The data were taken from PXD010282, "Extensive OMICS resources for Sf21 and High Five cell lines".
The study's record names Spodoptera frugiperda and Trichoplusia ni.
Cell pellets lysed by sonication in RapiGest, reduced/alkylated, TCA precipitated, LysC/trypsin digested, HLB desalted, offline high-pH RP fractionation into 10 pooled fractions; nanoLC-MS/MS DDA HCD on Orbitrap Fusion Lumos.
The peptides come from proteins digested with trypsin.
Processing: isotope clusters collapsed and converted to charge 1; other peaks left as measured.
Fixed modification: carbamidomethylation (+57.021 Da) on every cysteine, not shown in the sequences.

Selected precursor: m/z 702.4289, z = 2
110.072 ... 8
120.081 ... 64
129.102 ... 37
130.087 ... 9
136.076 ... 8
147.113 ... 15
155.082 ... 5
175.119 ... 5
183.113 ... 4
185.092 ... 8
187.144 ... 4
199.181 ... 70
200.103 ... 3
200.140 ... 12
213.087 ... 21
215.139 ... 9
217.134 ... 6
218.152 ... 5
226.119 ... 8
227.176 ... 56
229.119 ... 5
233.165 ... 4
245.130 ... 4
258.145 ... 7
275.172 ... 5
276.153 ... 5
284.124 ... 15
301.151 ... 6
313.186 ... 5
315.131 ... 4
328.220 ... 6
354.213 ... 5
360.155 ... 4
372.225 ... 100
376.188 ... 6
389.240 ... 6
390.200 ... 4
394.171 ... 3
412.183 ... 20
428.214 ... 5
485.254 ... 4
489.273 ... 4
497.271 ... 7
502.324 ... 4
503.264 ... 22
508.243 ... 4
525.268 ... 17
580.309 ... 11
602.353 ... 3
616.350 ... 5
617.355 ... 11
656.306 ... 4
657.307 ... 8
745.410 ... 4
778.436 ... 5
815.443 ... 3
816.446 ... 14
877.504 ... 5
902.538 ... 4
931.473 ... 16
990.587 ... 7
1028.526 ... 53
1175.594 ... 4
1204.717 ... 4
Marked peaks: 147.11 y1+, 276.15 y2+, 389.24 y3+, 502.32 y4+, 778.44 y6+, 877.50 y7+, 990.59 y8+, 1204.72 y10+, 200.14 b2+, 902.54 b8+, 129.10 y1-H2O+, 130.09 y1-NH3+, 258.15 y2-H2O+, 183.11 b2-NH3+, 120.08 immonium F
First choice: KATILVFEILEK [99%]
Calculated monoisotopic mass: 1402.8436 Da; Mass error: -0.2 ppm; Share of listed intensity explained: 24%; Residues the ladder does not order: K1-A2, T3-I4, F7-E8